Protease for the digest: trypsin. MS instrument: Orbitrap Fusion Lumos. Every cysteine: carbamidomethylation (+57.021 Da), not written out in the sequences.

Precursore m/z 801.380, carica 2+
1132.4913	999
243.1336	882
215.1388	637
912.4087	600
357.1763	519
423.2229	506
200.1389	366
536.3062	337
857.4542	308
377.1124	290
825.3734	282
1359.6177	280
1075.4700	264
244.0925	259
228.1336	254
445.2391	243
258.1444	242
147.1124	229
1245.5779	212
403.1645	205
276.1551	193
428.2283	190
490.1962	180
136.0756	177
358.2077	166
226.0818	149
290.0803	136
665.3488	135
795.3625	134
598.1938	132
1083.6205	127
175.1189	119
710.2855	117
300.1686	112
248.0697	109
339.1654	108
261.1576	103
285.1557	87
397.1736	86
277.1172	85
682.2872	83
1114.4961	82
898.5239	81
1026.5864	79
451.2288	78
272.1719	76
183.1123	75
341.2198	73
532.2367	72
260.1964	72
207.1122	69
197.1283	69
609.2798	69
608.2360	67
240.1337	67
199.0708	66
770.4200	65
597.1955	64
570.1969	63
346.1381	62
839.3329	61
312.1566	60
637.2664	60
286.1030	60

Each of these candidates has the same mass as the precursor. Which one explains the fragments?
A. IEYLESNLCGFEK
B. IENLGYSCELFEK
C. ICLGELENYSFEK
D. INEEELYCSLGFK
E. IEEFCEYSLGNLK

Option B. Count of matched b and y ions: 5 for A, 13 for B, 3 for C, 4 for D and 4 for E.

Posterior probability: 0.99
Assigned peaks: 1132.4913 = y9 | 243.1336 = b2 | 215.1388 = a2 | 912.4087 = y7 | 357.1763 = b3 | 423.2229 = y3 | 200.1389 = int NL-CO | 536.3062 = y4 | 377.1124 = int SCE | 825.3734 = y6 | 1359.6177 = y11 | 1075.4700 = y8 | 244.0925 = int EN | 228.1336 = int NL | 258.1444 = y2-H2O | 147.1124 = y1 | 1245.5779 = y10 | 403.1645 = int CEL | 276.1551 = y2 | 490.1962 = int SCEL | 136.0756 = imm Y | 226.0818 = int EN-H2O | 290.0803 = int CE | 665.3488 = y5 | 248.0697 = int SC | 339.1654 = b3-H2O | 261.1576 = int LF | 285.1557 = int NLG | 277.1172 = int FE | 1114.4961 = y9-H2O